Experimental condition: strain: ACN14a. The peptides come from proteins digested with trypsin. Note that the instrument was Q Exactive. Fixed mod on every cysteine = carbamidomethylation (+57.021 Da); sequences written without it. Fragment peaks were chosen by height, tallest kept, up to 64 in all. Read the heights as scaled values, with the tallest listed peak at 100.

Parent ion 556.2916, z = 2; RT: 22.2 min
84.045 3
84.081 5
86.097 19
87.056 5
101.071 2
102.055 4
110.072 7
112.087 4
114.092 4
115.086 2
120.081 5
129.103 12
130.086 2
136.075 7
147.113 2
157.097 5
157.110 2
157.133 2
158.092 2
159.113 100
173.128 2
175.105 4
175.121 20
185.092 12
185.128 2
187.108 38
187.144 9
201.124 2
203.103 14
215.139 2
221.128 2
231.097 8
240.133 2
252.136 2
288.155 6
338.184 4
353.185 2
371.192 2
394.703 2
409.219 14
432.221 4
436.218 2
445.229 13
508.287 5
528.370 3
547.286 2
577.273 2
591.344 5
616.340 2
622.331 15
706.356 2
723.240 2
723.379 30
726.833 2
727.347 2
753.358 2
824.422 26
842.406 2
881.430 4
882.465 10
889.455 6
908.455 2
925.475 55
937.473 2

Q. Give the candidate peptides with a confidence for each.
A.
#1 SVTTTNVAYR	0.99

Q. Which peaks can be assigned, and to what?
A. [(175.121, "y1"), (338.184, "y2"), (409.219, "y3"), (508.287, "y4"), (622.331, "y5"), (723.379, "y6"), (824.422, "y7"), (925.475, "y8"), (187.108, "b2"), (288.155, "b3"), (937.473, "b9"), (157.110, "y1-H2O"), (158.092, "y1-NH3"), (706.356, "y6-NH3"), (353.185, "y6-H2O(2+)"), (908.455, "y8-NH3"), (371.192, "b4-H2O"), (159.113, "a2"), (547.286, "precursor-H2O(2+)"), (173.128, "int. VT-CO"), (185.092, "int. TT-H2O"), (201.124, "int. VT"), (203.103, "int. TT"), (87.056, "imm N"), (112.087, "imm R-NH3"), (136.075, "imm Y")]